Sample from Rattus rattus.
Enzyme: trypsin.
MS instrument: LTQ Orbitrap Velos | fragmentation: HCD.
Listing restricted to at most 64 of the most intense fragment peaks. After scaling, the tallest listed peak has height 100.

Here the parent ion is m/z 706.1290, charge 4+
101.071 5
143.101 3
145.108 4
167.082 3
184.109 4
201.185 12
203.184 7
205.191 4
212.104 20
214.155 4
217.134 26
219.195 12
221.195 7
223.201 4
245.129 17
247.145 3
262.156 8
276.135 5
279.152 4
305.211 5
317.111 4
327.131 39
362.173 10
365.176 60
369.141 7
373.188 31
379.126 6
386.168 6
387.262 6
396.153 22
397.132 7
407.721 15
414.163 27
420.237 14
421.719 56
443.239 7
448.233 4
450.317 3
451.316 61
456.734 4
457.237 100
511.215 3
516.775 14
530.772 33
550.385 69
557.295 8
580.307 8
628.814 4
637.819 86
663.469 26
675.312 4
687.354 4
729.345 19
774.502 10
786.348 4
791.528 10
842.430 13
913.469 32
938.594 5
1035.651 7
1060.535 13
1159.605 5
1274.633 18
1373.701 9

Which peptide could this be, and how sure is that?
[iTRAQ8plex]-DHGDLAFVDVPNDSPFQIVK[iTRAQ8plex]
Probability: 0.99

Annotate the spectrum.
451.316: y1; 550.385: y2; 663.469: y3; 791.528: y4; 938.594: y5; 1035.651: y6; 420.237: b1; 557.295: b2; 279.152: b2++; 729.345: b4; 365.176: b4++; 842.430: b5; 421.719: b5++; 913.469: b6; 457.237: b6++; 1060.535: b7; 530.772: b7++; 1159.605: b8; 580.307: b8++; 1274.633: b9; 637.819: b9++; 1373.701: b10; 687.354: b10++; 774.502: y4-NH3; 448.233: b6-H2O++; 628.814: b9-H2O++; 184.109: int(PN-CO); 212.104: int(PN); 217.134: int(PF-CO); 245.129: int(PF); 247.145: int(FV); 276.135: int(FQ); 317.111: int(NDS); 327.131: int(PND); 362.173: int(FVD); 373.188: int(PFQ); 414.163: int(PNDS); 511.215: int(PNDSP); 101.071: imm Q; 305.211: intact tag